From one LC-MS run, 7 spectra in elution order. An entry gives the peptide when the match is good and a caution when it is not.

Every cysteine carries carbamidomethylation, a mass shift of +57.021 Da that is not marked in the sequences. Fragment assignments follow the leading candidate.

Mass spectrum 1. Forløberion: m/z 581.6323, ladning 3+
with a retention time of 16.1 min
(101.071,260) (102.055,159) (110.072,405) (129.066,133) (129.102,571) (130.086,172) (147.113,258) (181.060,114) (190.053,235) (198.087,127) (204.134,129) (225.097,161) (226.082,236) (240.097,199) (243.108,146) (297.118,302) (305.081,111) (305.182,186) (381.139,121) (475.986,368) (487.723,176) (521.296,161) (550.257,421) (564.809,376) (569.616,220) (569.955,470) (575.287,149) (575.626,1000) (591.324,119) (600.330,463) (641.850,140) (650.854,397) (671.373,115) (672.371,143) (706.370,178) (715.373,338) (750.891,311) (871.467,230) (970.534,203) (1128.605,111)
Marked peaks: y1 +K 147.113; y2 +G 204.134; y3 +T 305.182; y8 871.467; y9 +V 970.534; y10^2+ +A 521.296; y11 +S 1128.605; y11^2+ 564.809; y12^2+ +A 600.330; y13^2+ +T 650.854; y14^2+ +E 715.373; y15^2+ +A 750.891; b2 +QN 243.108; y1-18 129.102; y1-17 130.086; y12-18^2+ 591.324; y13-18^2+ 641.850; y14-18^2+ 706.370; b2-18 225.097; b2-17 226.082; b3-17 297.118; a1 101.071; prec-18^3+ 575.626; imm E 102.055; imm H 110.072
Suggested sequence: QNAETASAVATRTHTGK 99%

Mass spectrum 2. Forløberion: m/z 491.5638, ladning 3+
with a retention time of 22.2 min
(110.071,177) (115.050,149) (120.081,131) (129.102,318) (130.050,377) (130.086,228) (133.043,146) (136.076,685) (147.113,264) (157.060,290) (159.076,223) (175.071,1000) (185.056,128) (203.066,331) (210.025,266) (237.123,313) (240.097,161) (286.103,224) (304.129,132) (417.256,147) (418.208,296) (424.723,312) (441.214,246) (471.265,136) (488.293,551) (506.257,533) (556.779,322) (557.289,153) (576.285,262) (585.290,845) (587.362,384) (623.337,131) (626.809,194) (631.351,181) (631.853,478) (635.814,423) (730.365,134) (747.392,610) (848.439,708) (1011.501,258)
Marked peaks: y1 +K 147.113; y3 +RN 417.256; y4 +A 488.293; y5 +V 587.362; y6 +C 747.392; y7 +T 848.439; y7^2+ 424.723; y8 +Y 1011.501; y8^2+ 506.257; y9^2+ +T 556.779; y10^2+ +G 585.290; y11^2+ +T 635.814; b2 +DS 203.066; y1-18 129.102; y1-17 130.086; y4-17 471.265; y6-17 730.365; y10-18^2+ 576.285; y11-18^2+ 626.809; b2-18 185.056; b3-18 286.103; a2 175.071; int(TG) 159.076; imm C(cam) 133.043; imm Y 136.076
Suggested sequence: DSTGTYTCVARNK 99%

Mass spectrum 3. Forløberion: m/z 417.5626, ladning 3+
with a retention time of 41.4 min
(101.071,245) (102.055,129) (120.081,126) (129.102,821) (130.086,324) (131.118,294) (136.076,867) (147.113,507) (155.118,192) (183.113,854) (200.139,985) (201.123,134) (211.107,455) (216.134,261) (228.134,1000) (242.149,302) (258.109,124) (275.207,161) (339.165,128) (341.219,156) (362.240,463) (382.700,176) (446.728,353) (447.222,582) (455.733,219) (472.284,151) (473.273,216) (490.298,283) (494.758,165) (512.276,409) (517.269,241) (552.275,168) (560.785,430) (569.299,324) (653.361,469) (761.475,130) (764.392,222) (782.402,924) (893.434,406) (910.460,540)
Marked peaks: y8 782.402; y9 +Q 910.460; b3 +AVG 228.134; b4 +L 341.219; y8-18 764.392; y9-17 893.434; a3 200.139; imm Q 101.071
Suggested sequence: AVGLQPAGDVNLP 80%; else another sequence or form 20%

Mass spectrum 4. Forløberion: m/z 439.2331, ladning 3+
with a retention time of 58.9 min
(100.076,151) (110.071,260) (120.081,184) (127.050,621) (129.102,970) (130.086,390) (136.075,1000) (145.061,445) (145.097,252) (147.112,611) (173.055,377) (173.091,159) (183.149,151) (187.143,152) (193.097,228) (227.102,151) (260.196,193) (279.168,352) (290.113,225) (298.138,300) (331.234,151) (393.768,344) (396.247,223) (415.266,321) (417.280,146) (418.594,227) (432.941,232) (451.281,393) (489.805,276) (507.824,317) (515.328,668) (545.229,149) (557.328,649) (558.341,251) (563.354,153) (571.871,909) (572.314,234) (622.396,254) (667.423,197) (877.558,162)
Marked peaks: y1 +K 147.112; y2 +L 260.196; y3 +A 331.234; y5 +PE 557.328; y5^2+ 279.168; b2 +GD 173.055; b5 +TDR 545.229; y1-18 129.102; y1-17 130.086; a2 145.061; int(PEA) 298.138
Suggested sequence: GDTDRLTPEALK 99%

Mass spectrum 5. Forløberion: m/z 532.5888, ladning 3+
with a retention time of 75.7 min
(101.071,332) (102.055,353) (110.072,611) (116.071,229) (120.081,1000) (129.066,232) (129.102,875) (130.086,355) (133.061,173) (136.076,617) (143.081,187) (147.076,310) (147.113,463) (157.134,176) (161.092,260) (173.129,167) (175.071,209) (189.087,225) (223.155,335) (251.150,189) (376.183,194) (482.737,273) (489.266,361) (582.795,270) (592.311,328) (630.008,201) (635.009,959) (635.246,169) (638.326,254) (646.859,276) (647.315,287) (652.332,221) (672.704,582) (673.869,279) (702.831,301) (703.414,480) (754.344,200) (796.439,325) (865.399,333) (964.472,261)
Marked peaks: y1 +K 147.113; y6 865.399; y7 +V 964.472; y7^2+ 482.737; y9^2+ +SI 582.795; y10^2+ +E 647.315; b2 +SS 175.071; y1-18 129.102; y1-17 130.086; y11-17^2+ 702.831; a2 147.076; imm Q 101.071; imm E 102.055
Suggested sequence: SSQESIVCELRCK 99%
Looks chimeric with: VLRNAAGNFYINDK, charge 3, m/z 532.28; its peaks: y3 376.183; y4 489.266; y5 652.332; b8 796.439

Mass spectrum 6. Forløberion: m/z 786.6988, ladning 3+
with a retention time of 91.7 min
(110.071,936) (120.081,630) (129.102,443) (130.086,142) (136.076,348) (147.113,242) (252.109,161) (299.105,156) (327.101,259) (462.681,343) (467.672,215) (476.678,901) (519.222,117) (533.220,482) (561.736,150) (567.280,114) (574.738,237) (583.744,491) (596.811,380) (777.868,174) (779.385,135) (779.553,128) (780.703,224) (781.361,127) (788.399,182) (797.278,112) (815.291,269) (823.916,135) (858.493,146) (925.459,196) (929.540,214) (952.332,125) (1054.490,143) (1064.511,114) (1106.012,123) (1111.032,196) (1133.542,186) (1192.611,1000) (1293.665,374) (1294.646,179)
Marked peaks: y1 +K 147.113; y7 925.459; y10 +PAV 1192.611; y10^2+ 596.811; y11 +T 1293.665; b2 +HN 252.109; b7 815.291; b8^2+ +H 476.678; b9^2+ +L 533.220; b10^2+ +T 583.744; y1-18 129.102; y1-17 130.086; b7-18 797.278; b8-18^2+ 467.672; b10-18^2+ 574.738; prec-18^3+ 780.703; imm H 110.071; imm Y 136.076
Suggested sequence: HNNCMASHLTPAVYARLCDK 90%

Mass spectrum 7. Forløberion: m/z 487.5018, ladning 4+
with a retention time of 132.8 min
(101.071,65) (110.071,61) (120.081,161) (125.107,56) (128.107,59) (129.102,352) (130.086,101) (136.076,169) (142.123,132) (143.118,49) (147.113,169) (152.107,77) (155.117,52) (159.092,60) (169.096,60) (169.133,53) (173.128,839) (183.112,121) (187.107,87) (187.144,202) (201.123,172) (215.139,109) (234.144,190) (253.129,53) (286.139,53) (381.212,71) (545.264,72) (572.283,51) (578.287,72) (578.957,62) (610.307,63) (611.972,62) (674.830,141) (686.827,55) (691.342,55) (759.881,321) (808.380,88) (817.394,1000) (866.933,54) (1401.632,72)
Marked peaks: y1 +K 147.113; y2 +S 234.144; y3 +F 381.212; y5 +FY 691.342; y9^2+ 610.307; y10^2+ +E 674.830; y12^2+ +GL 759.881; y13^2+ +D 817.394; y13^3+ 545.264; y14^2+ +V 866.933; y14^3+ 578.287; y15^3+ +T 611.972; b2 +LT 215.139; y1-18 129.102; y1-17 130.086; a2 187.144; int(TV-28) 173.128; int(TV-18) 183.112; int(TV) 201.123; int(DGL) 286.139; imm F 120.081; imm Y 136.076
Suggested sequence: LTVDGLEKERDFYFSK 99%

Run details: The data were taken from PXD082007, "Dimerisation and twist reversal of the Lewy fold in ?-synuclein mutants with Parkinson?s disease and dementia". Sample source (organism): Homo sapiens. Sarkosyl-insoluble pellets dissolved in hexafluoroisopropanol, dried, reduced/alkylated in urea, digested with Lys-C then trypsin, desalted on C18/Poros R3 stage tips; label-free LC-MS/MS on Q Exactive Plus Orbitrap. Peptides were produced with trypsin as the protease. For these spectra the fragmentation method was HCD.